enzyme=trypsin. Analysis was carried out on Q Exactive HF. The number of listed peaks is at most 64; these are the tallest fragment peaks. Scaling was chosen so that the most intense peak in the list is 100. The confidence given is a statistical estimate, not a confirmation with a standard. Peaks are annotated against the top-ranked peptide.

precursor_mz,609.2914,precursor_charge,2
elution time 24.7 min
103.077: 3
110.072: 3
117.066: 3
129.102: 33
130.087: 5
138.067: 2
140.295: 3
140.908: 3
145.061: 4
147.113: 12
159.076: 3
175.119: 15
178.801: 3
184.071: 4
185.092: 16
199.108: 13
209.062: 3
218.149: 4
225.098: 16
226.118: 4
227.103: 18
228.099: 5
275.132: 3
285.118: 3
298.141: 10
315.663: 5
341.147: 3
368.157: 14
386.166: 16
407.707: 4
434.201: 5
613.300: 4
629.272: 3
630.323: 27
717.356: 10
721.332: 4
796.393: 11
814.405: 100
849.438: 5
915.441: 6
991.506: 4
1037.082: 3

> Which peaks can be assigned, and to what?
- 175.119: y1 +R
- 434.201: y4 +SGD
- 630.323: y6 +PV
- 315.663: y6^2+
- 717.356: y7 +S
- 814.405: y8 +P
- 407.707: y8^2+
- 915.441: y9 +T
- 145.061: b2 +GS
- 613.300: y6-NH3
- 796.393: y8-H2O
- 184.071: b3-H2O
- 285.118: b4-H2O
- 386.166: b5-H2O
- 117.066: a2
- 159.076: int. GT
- 185.092: int. PS
- 199.108: int. TP

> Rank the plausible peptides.
GSGTTPSPVSGDR 99%

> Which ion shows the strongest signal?
For m/z 814.405, the assignment is y8: the last 8 residues (PSPVSGDR), charge 1+.